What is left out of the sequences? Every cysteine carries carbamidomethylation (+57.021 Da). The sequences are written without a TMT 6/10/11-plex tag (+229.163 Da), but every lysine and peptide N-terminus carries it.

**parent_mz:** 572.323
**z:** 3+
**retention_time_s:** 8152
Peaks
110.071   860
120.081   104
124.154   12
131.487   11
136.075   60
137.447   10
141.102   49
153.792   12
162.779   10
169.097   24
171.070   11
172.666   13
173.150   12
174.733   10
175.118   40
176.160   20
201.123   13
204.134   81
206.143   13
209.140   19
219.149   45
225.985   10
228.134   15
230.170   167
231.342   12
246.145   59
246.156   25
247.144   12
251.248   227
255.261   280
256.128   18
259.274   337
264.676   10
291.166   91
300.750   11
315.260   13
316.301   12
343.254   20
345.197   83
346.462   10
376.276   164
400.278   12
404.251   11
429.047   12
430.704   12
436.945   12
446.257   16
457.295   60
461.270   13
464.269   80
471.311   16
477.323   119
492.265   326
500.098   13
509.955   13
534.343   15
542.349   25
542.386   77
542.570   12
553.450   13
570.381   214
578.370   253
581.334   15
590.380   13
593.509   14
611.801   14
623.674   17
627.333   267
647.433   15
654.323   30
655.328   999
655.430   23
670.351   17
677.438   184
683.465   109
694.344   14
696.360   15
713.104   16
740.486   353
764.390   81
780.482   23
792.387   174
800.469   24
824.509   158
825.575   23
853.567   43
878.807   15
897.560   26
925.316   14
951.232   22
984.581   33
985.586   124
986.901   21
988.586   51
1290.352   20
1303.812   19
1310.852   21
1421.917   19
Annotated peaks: immonium H at 110.07 | immonium F at 120.08 | immonium Y at 136.08 | int VT at 201.12 | int VF-CO at 219.15 | tag ion at 230.17 | int VF at 247.14 | b1 at 345.20 | y1 at 376.28 | a2 at 464.27 | y2 at 477.32 | b2 at 492.27 | y3 at 578.37 | a3 at 627.33 | b3 at 655.33 | b9++ at 670.35 | y4 at 677.44 | a4 at 764.39 | b4 at 792.39 | y5 at 824.51
Suggested sequence: DFYHVFVTTK
Chance of being right: 99%
Mods: only the fixed ones; Formula: C77[13C]8H125N15[15N]2O20; Calculated mass: 1713.9496 Da; Bonds covered: 9 of 9; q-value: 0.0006; Neutral mass: 1713.947 Da; Stretches of unproven order: none

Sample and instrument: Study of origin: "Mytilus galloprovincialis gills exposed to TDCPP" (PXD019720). This one is from Mytilus galloprovincialis. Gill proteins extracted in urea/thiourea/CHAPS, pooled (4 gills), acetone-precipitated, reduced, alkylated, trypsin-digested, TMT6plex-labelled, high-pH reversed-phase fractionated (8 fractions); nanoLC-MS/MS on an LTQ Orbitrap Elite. Recorded for this sample: run type: fraction series; material: gills; mixed conditions: control, solvent control (acetone) and TDCPP 10 µg/L at 7 and 28 days; extract: high pH reversed-phase peptide fraction; fraction: fraction 7. Enzyme used for proteolysis: trypsin. The instrument was LTQ Orbitrap Elite.